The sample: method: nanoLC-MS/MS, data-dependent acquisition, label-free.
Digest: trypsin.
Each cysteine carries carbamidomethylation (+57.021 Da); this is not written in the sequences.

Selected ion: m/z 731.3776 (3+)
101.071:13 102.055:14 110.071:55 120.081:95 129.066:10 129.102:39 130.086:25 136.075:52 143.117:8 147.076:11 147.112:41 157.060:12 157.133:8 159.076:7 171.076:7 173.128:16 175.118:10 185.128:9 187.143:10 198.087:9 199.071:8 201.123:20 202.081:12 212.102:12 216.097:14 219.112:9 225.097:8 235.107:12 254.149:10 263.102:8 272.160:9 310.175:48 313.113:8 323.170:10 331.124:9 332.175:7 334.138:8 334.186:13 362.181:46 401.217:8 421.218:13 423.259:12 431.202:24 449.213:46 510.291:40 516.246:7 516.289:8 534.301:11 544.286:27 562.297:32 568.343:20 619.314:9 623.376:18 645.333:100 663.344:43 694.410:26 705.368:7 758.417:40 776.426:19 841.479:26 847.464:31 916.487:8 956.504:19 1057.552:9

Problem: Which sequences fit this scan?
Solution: {"(-17.03)-QLHSLTLASSNTDFALSLYK": "99%"}

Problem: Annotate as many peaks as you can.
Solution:
101.071 → imm(Q)
110.071 → imm(H)
120.081 → imm(F)
129.102 → y1-H2O
130.086 → y1-NH3
136.075 → imm(Y)
147.076 → y2-NH3++
147.112 → y1
157.133 → LA-CO internal
159.076 → AS internal
173.128 → SL-CO internal
185.128 → LA internal
198.087 → NT-H2O internal
201.123 → SL internal
202.081 → SN internal
216.097 → NT internal
219.112 → FA internal
225.097 → HS internal
235.107 → DF-CO internal
254.149 → LAS-H2O internal
263.102 → DF internal
272.160 → LAS internal
310.175 → y2
313.113 → NTD-H2O internal
323.170 → b6-H2O++
331.124 → NTD internal
332.175 → b6++
334.138 → DFA internal
334.186 → a3
362.181 → b3
421.218 → a4
423.259 → y3
431.202 → b4-H2O
449.213 → b4
510.291 → y4
534.301 → a5
544.286 → b5-H2O
562.297 → b5
623.376 → y5
645.333 → b6-H2O
663.344 → b6
694.410 → y6
758.417 → b7-H2O
776.426 → b7
841.479 → y7
847.464 → b8
916.487 → b9-H2O
956.504 → y8
1057.552 → y9

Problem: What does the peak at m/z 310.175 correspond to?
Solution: The ion y2 gives the peak at m/z 310.175; it corresponds to the last 2 residues (YK), charge 1+.

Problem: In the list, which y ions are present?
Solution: y1, y2, y3, y4, y5, y6, y7, y8 and y9.

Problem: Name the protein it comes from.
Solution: Serine protease inhibitor A3L (Serpina3l, P05544), residues 39 to 58.

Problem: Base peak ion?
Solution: m/z 645.333 is b6-H2O: the first 6 residues (QLHSLT), charge 1+ after loss of water.